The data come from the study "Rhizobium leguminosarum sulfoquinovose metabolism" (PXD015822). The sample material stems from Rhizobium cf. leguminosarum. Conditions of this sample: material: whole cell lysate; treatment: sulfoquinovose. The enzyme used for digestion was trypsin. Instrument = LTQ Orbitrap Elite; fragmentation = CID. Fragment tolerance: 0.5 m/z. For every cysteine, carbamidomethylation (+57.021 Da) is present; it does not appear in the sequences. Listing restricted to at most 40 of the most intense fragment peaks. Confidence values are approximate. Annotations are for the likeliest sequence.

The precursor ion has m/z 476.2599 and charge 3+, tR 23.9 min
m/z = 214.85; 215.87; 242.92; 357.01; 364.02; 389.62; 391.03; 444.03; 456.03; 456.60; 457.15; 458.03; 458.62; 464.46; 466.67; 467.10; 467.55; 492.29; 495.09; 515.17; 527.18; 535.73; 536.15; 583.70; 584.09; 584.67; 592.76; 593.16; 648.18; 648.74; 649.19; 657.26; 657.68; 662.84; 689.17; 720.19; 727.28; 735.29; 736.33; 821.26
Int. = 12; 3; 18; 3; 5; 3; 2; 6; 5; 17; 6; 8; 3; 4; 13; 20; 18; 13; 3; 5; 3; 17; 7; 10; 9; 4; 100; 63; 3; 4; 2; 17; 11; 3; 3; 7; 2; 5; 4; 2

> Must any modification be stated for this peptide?
Nope.

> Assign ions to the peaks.
214.85 [a2], 242.92 [b2], 357.01 [b3], 364.02 [y7^2], 456.60 [b9^2 or y9^2], 492.29 [y10^2 or b10^2], 535.73 [y11^2], 583.70 [y12-18^2], 592.76 [y12^2], 657.26 [y13^2], 727.28 [y7]

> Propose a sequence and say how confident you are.
IENSAGKPDAGLVR - 99%

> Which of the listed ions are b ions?
b2 and b3.

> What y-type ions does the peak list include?
y7, y11, y12 and y13.

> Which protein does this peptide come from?
Branched-chain amino acid ABC transporter permease (A4U53_19960, A0A179BSN3, Rhizobium leguminosarum), residues 4 to 17 (shared; other genes: 5).